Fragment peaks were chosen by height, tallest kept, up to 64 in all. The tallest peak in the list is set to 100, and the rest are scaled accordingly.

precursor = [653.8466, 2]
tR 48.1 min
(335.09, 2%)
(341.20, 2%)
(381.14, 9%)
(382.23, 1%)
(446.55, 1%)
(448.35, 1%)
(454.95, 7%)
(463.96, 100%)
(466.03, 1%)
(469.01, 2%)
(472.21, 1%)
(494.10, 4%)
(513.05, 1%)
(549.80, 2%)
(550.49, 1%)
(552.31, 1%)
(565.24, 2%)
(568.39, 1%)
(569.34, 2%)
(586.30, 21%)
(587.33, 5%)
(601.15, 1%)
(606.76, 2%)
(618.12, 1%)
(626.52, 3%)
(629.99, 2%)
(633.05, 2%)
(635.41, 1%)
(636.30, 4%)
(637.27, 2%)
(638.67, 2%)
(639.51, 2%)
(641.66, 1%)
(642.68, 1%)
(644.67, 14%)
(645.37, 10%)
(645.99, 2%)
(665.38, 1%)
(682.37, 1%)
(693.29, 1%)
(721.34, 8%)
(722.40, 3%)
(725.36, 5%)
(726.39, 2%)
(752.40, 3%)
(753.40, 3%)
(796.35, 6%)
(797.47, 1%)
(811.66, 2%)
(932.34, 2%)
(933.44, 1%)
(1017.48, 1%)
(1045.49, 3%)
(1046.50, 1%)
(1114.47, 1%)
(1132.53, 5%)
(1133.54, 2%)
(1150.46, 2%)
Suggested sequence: [Gln->pyro-Glu]-QPGDLARPNLSR
Confidence: 99%
Chemical formula: C55H91N19O18 | Mass error: -0.2 ppm | Bonds covered: 6 of 11 | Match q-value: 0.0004
Marked peaks:
586.30,y5
463.96,y8^2 +LAR
549.80,y10^2 +GD
381.14,b4
494.10,b5 +L
721.34,b7 +AR
1045.49,b10 +PNL
1132.53,b11 +S
569.34,y5-17
725.36,y6-17
796.35,y7-17
644.67,precursor-18^2
382.23,b4 M+1
587.33,y5 M+1
722.40,b7 M+1
726.39,y6-17 M+1
797.47,y7-17 M+1
1046.50,b10 M+1
1133.54,b11 M+1

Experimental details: The study's record names Mus musculus and Rattus norvegicus. Experimental condition: material: brain plasma membrane-enriched fraction; extract: solubilised in ComplexioLyte CL-91. The sample was digested using trypsin. Expect fragment mass errors of up to 0.5 m/z.